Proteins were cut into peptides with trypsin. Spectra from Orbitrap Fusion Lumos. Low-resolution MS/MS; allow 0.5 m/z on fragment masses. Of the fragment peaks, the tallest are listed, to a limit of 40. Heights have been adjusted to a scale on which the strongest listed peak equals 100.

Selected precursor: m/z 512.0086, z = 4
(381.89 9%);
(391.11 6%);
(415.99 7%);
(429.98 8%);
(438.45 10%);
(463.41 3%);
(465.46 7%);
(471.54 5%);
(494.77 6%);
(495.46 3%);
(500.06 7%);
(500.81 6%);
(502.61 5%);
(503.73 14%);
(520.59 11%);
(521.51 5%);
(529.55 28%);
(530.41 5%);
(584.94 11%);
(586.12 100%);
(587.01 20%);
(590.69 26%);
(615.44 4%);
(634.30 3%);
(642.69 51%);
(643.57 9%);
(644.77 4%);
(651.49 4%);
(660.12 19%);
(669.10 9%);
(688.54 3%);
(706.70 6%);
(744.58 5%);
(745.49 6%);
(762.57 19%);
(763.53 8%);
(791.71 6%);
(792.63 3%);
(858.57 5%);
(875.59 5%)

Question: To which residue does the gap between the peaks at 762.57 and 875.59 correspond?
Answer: Taking the difference yields 113.02, in agreement with leucine or isoleucine (L/I), residue mass 113.08.

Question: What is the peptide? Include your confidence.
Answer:
1. LYDAGNQLIQAMGEEHKK (0.99)

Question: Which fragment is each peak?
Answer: 381.89 -> b7(2+), 429.98 -> y7(2+), 438.45 -> b8(2+), 463.41 -> b4, 494.77 -> b9(2+), 529.55 -> y9(2+), 586.12 -> y10(2+), 590.69 -> y16(3+), 634.30 -> b6, 642.69 -> y11(2+), 660.12 -> b12(2+), 762.57 -> b7, 875.59 -> b8

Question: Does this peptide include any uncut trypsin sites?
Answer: The enzyme failed to cut after K17, giving a count of 1.

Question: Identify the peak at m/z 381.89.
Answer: That's b7(2+) at m/z 381.89, in other words the first 7 residues (LYDAGNQ), charge 2+.